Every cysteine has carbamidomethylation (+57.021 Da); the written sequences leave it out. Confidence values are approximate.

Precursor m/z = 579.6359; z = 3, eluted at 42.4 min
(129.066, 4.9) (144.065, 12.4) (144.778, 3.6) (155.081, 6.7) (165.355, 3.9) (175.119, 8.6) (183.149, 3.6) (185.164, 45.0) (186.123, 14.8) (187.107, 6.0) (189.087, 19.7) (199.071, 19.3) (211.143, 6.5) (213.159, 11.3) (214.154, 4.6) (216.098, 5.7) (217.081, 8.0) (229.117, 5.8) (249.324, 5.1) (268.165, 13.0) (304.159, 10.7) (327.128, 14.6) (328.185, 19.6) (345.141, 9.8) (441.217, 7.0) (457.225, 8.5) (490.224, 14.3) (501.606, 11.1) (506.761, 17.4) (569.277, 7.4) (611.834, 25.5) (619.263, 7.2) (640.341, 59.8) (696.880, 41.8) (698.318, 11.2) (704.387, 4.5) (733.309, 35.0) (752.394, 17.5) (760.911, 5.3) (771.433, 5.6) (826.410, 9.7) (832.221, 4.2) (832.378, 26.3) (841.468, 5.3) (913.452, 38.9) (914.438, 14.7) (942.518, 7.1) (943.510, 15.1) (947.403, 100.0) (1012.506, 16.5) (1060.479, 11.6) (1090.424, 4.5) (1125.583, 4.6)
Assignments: 640.341: y11^2, 696.880: y12^2, 913.452: y7, 611.834: y10^2, 189.087: a2, 199.071: b2-H2O, 752.394: y13-NH3^2, 506.761: y8^2, 1012.506: y8, 327.128: b3-H2O, 268.165: int(IGP), 698.318: y5, 304.159: y2, 345.141: b3, 826.410: y6, 175.119: y1, 457.225: y7^2, 217.081: b2, 569.277: y4, 441.217: y3, 155.081: int(GP), 211.143: int(PL), 187.107: int(VS), 760.911: y13^2, 1125.583: y9, 183.149: int(PL-CO)
Plausible peptides:
1. DTQIGPLVSKEQHER: 99%
Modifications: none
Theoretical neutral mass: 1735.8853 Da
Precursor error: +0.3 ppm
Explained intensity: 50%
Bonds covered: 13 of 14
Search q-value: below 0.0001
From protein: Aldehyde dehydrogenase (BATR1942_08325, A0ABM5LXD2)
Position in protein: 336-350
Observed mass: 1735.886 Da
Order not fixed by the main ion series: D1-T2
Probable second peptide in the scan: VLDVNEGEER [z=2] - 213.159: b2, 328.185: b3, 490.224: y4, 619.263: y5, 733.309: y6, 832.378: y7, 947.403: y8

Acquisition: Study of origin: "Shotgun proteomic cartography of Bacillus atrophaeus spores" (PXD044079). Taxon: Bacillus atrophaeus ATCC 9372. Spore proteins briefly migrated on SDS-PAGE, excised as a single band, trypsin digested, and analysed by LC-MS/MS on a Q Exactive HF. Conditions of this sample: strain: ATCC 9372; material: spores; extract: SDS-PAGE single band, trypsin digest. The peptides come from proteins digested with trypsin. Spectra from Q Exactive HF.